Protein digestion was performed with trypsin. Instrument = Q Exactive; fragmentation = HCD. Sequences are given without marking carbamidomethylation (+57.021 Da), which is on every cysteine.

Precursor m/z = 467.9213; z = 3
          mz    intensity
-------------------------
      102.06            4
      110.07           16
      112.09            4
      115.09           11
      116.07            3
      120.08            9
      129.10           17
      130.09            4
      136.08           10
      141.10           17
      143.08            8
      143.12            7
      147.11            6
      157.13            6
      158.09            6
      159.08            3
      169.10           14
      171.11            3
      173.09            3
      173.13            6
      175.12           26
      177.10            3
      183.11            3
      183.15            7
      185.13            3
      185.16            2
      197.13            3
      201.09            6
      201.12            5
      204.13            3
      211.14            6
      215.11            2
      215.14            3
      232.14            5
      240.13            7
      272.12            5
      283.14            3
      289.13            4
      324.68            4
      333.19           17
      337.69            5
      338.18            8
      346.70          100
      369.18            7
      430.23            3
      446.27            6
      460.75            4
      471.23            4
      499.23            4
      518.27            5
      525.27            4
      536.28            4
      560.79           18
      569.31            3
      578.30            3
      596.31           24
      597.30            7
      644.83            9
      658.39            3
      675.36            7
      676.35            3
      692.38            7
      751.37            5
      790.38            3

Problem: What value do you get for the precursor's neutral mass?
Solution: Computed: 1400.742 Da. Method: (m/z − 1.00728) × 3.

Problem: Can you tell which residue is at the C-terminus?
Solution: It is arginine (R).

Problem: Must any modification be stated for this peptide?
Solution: Negative.

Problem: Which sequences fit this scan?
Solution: LPAAEIDPTYRR
Estimated confidence: 0.99

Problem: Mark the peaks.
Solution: 102.06 E immonium | 112.09 R-NH3 immonium | 115.09 AA-CO internal | 136.08 Y immonium | 141.10 PA-CO internal | 143.08 AA internal | 158.09 y1-NH3 | 169.10 PA internal | 173.09 AE-CO internal | 175.12 y1 | 183.15 a2 | 201.09 AE internal | 211.14 b2 | 240.13 PAA internal | 272.12 AAE internal | 337.69 y5-H2O(2+) | 338.18 y5-NH3(2+) | 346.70 y5(2+) | 369.18 PAAE internal | 430.23 y11(3+) | 460.75 y7(2+) | 518.27 PTYR internal | 525.27 y8(2+) | 560.79 y9(2+) | 578.30 y4-NH3 | 596.31 y10(2+) | 644.83 y11(2+) | 675.36 y5-NH3 | 692.38 y5 | 790.38 y6-NH3